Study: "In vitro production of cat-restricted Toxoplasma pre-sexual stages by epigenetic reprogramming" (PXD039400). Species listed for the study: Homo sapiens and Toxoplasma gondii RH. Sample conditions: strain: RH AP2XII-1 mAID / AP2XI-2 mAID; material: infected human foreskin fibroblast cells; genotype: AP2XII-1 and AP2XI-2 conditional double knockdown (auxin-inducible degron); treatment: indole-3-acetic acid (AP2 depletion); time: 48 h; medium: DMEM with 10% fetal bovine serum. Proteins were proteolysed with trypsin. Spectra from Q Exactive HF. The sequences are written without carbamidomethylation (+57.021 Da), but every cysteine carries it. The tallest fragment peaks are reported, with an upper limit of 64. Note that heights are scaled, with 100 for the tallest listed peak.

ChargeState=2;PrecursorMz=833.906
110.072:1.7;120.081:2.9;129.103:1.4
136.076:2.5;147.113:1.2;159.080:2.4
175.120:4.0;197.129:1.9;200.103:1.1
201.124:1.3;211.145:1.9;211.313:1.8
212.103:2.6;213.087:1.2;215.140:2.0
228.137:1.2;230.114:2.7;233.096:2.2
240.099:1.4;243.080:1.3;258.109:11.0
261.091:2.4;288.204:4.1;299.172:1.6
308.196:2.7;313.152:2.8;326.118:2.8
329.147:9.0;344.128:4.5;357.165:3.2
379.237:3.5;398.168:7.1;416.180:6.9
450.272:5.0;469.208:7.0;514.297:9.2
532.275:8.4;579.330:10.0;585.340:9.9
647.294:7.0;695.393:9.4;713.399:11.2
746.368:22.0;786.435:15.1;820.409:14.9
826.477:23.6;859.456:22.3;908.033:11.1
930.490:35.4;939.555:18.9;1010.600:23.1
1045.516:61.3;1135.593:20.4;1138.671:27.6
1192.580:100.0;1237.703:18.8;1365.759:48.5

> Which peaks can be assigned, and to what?
175.120 -> y1, 532.275 -> y4, 647.294 -> y5, 746.368 -> y6, 859.456 -> y7, 930.490 -> y8, 1045.516 -> y9, 1192.580 -> y10, 261.091 -> b2, 243.080 -> b2-H2O, 344.128 -> b3-H2O, 233.096 -> a2, 197.129 -> int(TL-H2O), 215.140 -> int(TL), 120.081 -> immonium F

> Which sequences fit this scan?
EMTLFDAIVDEVER (confidence 99%)

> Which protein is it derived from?
Uncharacterized protein (BN1205_098830, A0A125YM39, Toxoplasma gondii), residues 1028 to 1041.

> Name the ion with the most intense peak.
Assignment for m/z 1192.580: y10, i.e. the last 10 residues (FDAIVDEVER), charge 1+.